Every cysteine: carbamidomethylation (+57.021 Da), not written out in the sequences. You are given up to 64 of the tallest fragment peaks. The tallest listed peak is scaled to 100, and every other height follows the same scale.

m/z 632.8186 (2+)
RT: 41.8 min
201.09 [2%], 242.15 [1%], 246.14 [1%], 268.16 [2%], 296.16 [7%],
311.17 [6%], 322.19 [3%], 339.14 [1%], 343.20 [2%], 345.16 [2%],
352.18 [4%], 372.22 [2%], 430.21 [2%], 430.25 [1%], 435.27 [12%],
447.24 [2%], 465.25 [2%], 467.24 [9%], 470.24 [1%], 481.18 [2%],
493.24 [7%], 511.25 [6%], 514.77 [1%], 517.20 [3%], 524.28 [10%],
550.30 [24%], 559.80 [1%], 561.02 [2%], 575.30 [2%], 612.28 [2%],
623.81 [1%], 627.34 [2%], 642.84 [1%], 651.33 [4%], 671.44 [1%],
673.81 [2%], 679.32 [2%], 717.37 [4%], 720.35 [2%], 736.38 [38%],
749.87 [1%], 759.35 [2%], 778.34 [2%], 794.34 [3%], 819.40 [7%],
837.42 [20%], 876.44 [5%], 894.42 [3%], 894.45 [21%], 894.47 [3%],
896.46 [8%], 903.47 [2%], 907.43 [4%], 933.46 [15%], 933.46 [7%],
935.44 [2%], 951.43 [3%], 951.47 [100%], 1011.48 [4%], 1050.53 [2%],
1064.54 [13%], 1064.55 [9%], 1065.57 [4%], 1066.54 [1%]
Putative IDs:
- EAIGGTWDLFR: confident, 99%
Elemental formula: C58H85N15O17; Bonds covered: 8 of 10; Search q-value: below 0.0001
Labelled peaks: 201.09 = b2; 242.15 = internal AIG; 296.16 = b3-H2O; 322.19 = y2; 345.16 = internal GTW; 435.27 = y3; 467.24 = y8-H2O^2; 511.25 = b6-H2O; 550.30 = y4; 736.38 = y5; 837.42 = y6; 876.44 = y7-H2O; 894.45 = y7; 933.46 = y8-H2O; 951.47 = y8; 1064.55 = y9

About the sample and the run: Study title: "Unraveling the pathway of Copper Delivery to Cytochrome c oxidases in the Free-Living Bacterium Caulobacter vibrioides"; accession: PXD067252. Source organism: Caulobacter vibrioides NA1000. Sample conditions: strain: NA1000; material: whole cells. Digestion protease: trypsin. Measurements were performed with timsTOF Pro as the instrument.